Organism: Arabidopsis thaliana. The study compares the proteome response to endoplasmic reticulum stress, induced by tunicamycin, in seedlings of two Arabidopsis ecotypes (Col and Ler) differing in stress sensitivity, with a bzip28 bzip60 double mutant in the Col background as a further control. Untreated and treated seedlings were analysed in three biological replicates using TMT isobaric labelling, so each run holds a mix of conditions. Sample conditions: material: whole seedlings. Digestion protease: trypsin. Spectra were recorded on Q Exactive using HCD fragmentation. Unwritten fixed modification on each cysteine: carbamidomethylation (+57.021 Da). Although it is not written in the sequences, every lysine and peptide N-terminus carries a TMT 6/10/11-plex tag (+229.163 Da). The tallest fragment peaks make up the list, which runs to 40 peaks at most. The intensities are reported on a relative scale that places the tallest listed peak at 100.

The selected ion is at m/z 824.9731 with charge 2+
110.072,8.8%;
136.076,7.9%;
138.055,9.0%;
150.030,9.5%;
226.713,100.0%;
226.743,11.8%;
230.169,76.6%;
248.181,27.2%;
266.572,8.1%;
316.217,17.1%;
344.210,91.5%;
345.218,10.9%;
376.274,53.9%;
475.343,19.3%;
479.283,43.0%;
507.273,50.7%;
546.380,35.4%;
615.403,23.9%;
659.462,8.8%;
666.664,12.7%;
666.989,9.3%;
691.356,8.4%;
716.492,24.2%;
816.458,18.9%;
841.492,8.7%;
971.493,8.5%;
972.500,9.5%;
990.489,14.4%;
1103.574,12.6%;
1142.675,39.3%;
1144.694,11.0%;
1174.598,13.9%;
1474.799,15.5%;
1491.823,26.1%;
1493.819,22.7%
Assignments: Y immonium (136.076), tag ion (230.169), a1 (316.217), b1 (344.210), b1 iso1 (345.218), y1 (376.274), y2 (475.343), a2 (479.283), b2 (507.273), y3 (546.380), y4 (659.462), b4 (691.356), y5 (716.492), p-NH3 2+ (816.458), b7 (990.489), b8 (1103.574), y9 (1142.675), b9 (1174.598)
Best hit: NYPSNQGLAVK [99%]
Mods: only the fixed ones | Calculated monoisotopic mass: 1647.9350 Da | Mass error: -2.0 ppm | Cleavages seen: 8 of 10 | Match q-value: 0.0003 | Stretches of unproven order: P3-S4, N5-Q6